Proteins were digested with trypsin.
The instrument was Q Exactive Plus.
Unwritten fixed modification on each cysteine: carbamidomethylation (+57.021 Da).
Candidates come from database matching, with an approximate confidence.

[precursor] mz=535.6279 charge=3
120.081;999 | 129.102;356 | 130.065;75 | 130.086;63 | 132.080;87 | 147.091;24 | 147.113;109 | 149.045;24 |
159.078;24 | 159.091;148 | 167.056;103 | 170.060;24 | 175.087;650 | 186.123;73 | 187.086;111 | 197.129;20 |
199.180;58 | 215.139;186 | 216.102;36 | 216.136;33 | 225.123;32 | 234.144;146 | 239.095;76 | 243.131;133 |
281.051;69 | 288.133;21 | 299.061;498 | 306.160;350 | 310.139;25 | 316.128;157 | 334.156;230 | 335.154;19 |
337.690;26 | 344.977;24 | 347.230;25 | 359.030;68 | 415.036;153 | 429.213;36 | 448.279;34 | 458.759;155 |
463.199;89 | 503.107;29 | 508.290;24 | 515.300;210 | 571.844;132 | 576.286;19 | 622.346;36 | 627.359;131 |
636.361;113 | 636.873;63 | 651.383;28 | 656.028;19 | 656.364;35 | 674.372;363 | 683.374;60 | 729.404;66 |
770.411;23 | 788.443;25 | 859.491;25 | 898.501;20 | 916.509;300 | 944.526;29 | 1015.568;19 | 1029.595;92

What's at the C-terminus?
K, that is, lysine.

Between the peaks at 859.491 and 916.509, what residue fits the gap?
A gap of 57.018 fits glycine (G), residue mass 57.021.

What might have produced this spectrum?
FWELLGGKPETLSK (secure)

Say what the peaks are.
120.081 (Imm-F), 129.102 (y1-H2O), 130.086 (y1-NH3), 147.113 (y1), 159.091 (Imm-W), 186.123 (internal-GK), 197.129 (internal-TL-H2O), 215.139 (internal-TL), 216.136 (y2-H2O), 234.144 (y2), 288.133 (internal-WE-CO), 306.160 (a2), 316.128 (internal-WE), 334.156 (b2), 337.690 (y6++), 347.230 (y3), 429.213 (internal-WEL), 448.279 (y4), 458.759 (y9++), 463.199 (b3), 515.300 (y10++), 571.844 (y11++), 576.286 (b4), 627.359 (y12-H2O++), 636.361 (y12++), 656.364 (y6-H2O), 674.372 (y6), 729.404 (y13++), 859.491 (y8), 898.501 (y9-H2O), 916.509 (y9), 1029.595 (y10)